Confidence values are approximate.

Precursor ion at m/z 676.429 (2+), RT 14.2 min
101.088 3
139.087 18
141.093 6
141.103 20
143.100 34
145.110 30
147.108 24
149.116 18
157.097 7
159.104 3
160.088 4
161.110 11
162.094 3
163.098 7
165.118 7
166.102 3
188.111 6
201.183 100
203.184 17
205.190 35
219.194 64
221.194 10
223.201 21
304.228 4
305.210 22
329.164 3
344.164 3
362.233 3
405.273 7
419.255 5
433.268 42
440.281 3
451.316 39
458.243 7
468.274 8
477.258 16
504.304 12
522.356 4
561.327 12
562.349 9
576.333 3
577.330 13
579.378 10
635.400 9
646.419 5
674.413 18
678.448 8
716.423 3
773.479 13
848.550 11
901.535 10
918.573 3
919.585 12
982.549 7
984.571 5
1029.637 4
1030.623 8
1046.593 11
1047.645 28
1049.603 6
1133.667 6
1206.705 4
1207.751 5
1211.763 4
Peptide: [iTRAQ8plex]-QAGLVQK[iTRAQ8plex], secure
Mods: an iTRAQ 8-plex tag on the N-terminus and an iTRAQ 8-plex tag on K7
Formula: C46[13C]14H106N16[15N]2O16
Calculated mass: 1350.8445 Da
Share of listed intensity explained: 27%
Stretches of unproven order: none
Peak identities:
101.088 3 ?
139.087 18 ?
141.093 6 ?
141.103 20 ?
143.100 34 ?
145.110 30 ?
147.108 24 ?
149.116 18 ?
157.097 7 ?
159.104 3 ?
160.088 4 ?
161.110 11 ?
162.094 3 ?
163.098 7 ?
165.118 7 ?
166.102 3 ?
188.111 6 ?
201.183 100 ?
203.184 17 ?
205.190 35 ?
219.194 64 ?
221.194 10 ?
223.201 21 ?
304.228 4 ?
305.210 22 cleaved tag
329.164 3 ?
344.164 3 ?
362.233 3 ?
405.273 7 a1
419.255 5 ?
433.268 42 b1
440.281 3 ?
451.316 39 y1
458.243 7 ?
468.274 8 ?
477.258 16 ?
504.304 12 b2
522.356 4 ?
561.327 12 b3
562.349 9 y2-NH3
576.333 3 ?
577.330 13 ?
579.378 10 y2
635.400 9 ?
646.419 5 a4
674.413 18 b4
678.448 8 y3
716.423 3 ?
773.479 13 b5
848.550 11 y5
901.535 10 b6
918.573 3 ?
919.585 12 y6
982.549 7 ?
984.571 5 ?
1029.637 4 ?
1030.623 8 ?
1046.593 11 ?
1047.645 28 ?
1049.603 6 ?
1133.667 6 ?
1206.705 4 ?
1207.751 5 ?
1211.763 4 ?

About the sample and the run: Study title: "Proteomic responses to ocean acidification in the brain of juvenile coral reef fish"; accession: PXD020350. Source species: Acanthochromis polyacanthus. Sample details: material: whole brain; time: juvenile, 5 weeks old; extract: protein, tryptic peptides, SCX fractionated; mixed channels: control and elevated CO2 (short-term, long-term, inter-generational) for sensitive and tolerant parental phenotypes. Protease: trypsin. MS instrument: Q Exactive HF.